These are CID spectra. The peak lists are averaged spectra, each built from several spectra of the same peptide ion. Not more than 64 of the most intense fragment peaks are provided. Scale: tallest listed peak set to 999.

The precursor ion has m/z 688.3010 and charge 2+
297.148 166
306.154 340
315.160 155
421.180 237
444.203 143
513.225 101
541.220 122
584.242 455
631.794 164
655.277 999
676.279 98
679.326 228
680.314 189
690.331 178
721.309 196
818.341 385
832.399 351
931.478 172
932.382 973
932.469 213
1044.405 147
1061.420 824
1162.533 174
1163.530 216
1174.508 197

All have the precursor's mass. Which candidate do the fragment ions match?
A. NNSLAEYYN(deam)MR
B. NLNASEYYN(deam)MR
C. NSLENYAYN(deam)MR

C (NSLENYAYN(deam)MR).

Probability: 99%
Fragment annotation:
297.148  b3-H2O
306.154  y2
315.160  b3
421.180  y3
444.203  b4
541.220  b5-NH3
584.242  y4
655.277  y5
721.309  b6
818.341  y6
932.382  y7
1044.405  y8-NH3
1061.420  y8
1174.508  y9